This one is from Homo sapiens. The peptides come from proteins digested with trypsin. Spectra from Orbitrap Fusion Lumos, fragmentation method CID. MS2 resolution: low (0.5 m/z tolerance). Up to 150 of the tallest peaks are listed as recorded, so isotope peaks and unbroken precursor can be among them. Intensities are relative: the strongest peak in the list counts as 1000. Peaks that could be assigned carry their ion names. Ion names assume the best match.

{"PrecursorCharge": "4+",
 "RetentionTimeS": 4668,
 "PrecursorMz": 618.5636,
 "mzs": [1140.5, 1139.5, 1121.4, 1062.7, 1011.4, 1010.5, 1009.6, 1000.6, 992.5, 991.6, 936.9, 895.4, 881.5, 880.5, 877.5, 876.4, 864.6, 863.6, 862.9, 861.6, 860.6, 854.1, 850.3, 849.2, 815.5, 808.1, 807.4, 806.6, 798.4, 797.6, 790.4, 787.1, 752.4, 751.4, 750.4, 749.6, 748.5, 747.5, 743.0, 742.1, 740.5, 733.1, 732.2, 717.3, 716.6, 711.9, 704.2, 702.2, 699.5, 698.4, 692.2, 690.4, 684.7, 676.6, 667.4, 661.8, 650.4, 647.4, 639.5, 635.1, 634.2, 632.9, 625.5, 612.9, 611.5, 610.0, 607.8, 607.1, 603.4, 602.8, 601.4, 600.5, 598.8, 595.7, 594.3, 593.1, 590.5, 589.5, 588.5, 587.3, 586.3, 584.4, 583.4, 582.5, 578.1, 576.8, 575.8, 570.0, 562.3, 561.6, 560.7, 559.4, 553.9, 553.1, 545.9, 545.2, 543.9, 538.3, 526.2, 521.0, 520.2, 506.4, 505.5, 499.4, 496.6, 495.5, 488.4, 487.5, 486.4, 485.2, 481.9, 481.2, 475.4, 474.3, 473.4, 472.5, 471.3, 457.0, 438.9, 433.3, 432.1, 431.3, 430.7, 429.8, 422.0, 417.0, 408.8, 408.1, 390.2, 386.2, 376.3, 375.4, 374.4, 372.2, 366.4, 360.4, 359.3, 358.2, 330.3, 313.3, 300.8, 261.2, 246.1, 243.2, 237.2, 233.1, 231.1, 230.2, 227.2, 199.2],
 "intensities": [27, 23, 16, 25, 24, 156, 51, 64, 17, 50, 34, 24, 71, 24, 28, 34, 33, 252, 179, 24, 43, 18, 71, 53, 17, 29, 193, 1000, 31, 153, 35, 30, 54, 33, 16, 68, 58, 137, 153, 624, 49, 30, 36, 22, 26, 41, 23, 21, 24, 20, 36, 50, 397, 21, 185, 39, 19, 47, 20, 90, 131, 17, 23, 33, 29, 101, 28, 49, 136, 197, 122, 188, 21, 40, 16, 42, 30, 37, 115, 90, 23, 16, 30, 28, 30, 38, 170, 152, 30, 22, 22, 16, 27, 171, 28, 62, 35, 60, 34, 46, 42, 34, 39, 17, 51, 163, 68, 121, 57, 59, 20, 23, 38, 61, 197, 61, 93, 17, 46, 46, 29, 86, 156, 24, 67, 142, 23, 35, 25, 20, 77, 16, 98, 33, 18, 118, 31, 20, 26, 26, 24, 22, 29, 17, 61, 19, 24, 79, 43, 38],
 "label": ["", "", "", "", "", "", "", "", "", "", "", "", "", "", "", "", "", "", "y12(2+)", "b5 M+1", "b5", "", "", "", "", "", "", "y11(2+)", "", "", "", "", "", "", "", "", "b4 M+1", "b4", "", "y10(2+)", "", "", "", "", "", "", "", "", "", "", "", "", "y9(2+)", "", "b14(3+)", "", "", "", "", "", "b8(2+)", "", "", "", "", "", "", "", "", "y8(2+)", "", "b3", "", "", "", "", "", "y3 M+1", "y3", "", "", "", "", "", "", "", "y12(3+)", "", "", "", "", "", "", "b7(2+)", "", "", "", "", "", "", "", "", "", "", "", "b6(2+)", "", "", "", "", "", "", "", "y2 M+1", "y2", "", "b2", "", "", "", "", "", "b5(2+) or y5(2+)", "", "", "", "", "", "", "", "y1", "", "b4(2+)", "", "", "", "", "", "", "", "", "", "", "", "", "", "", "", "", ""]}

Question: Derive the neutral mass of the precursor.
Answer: 2470.225 Da, which is the difference m/z − 1.00728 multiplied by 4.

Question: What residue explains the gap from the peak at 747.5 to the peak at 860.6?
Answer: Subtraction gives 113.1, which matches the residue mass of leucine or isoleucine (L/I) (113.1).

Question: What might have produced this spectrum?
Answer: LK[TMT6plex]EFLEDYDDDRDDPK[TMT6plex] (prob. 99%)

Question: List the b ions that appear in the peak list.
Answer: b2, b3, b4, b5, b6, b7, b8 and b14.